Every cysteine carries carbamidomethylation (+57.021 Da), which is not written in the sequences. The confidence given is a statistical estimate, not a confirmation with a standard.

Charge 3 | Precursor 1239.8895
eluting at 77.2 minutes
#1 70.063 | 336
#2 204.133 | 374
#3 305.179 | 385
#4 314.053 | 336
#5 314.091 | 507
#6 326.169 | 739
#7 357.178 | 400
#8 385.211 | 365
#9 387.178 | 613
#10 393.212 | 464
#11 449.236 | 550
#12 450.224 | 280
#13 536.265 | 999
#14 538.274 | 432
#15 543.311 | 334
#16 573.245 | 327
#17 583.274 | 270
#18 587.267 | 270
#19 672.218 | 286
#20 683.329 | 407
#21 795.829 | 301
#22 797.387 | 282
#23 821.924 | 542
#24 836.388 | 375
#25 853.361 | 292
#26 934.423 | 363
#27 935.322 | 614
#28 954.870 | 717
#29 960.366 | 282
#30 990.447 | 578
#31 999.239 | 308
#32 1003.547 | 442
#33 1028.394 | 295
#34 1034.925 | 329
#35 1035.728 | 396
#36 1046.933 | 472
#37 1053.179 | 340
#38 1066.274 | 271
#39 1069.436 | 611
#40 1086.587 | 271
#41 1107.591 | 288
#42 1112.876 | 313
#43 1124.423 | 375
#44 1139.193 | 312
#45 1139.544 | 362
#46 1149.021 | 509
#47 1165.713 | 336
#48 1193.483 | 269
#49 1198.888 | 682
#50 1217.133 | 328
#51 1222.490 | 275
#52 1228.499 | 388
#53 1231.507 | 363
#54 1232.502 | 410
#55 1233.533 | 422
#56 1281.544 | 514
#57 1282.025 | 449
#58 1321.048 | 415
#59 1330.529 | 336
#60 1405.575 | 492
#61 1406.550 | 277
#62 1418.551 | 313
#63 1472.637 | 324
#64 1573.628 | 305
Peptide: GEVVALTNGSLNTPVEVESDDGQ(+0.98)GDNEGYSFSGSTGK
Posterior probability: 0.20
Could also be: GEVVALTN(+0.98)GSLNTPVEVESDDGQGDNEGYSFSGSTGK - 0.15
The site of the modification is ambiguous.
Measured neutral mass: 3716.647 Da
Annotated peaks (best match): 70.063 [P immonium], 204.133 [y2], 305.179 [y3], 326.169 [int. PVE], 385.211 [b4], 449.236 [y5], 536.265 [y6], 683.329 [y7], 954.870 [y19++], 990.447 [y10], 1124.423 [y22-H2O++], 1222.490 [y24-H2O++], 1231.507 [y24++], 1233.533 [y12], 1282.025 [y25++], 1330.529 [y13-H2O], 1405.575 [y14], 1573.628 [y16-H2O]

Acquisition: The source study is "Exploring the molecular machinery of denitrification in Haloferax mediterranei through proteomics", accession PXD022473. Sample from Haloferax mediterranei ATCC 33500. Conditions of this sample: strain: R-4 (ATCC 33500); material: membrane fraction (detergent micelles); genotype: wild type; treatment: anaerobic with 50 mM nitrate (denitrifying); time: 6 days anaerobic incubation; medium: 20% salt water with 0.5% yeast extract; extract: Triton X-100 solubilised membrane proteins; method: reversed-phase peptide LC, positive ESI QTOF, Auto MS/MS. Peptides were produced with trypsin as the protease. MS/MS fragmentation: CID.